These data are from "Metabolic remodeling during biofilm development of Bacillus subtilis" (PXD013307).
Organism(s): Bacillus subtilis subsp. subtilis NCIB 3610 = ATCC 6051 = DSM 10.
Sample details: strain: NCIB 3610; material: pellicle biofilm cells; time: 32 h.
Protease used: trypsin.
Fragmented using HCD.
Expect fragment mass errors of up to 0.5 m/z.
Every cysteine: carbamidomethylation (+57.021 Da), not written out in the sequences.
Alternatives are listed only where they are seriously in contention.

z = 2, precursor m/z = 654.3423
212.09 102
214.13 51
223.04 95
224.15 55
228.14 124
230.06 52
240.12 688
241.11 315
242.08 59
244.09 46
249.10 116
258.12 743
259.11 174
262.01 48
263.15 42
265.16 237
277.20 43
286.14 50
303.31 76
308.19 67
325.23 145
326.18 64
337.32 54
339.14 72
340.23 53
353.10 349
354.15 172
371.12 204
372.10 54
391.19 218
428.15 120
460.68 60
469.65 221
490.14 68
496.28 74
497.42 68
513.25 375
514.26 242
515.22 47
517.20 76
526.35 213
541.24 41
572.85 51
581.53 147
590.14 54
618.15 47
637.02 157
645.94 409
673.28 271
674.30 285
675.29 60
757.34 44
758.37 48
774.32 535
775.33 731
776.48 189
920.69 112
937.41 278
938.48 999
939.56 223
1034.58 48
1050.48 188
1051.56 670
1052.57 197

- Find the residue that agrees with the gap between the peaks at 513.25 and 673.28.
  Taking the difference yields 160.03, in agreement with cysteine (C) with carbamidomethylation, residue mass 160.03.

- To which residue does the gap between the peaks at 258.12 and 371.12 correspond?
  A residue mass of 113.08, that of leucine or isoleucine (L/I), matches the observed gap of 113.00.

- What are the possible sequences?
  - EQLYTCPLKR: very strong

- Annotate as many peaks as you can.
  y4 at 513.25; y5 at 673.28; y6 at 774.32; y7 at 937.41; y7++ at 469.65; y8 at 1050.48; b2 at 258.12; b3 at 371.12; y2-NH3 at 286.14; y4-NH3 at 496.28; y6-NH3 at 757.34; b3-H2O at 353.10; b4-NH3 at 517.20; b5-NH3 at 618.15; a2 at 230.06; b3 isotope at 372.10

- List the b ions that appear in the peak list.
  b2 and b3.

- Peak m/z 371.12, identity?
  m/z 371.12: b3, the first 3 residues (EQL), charge 1+.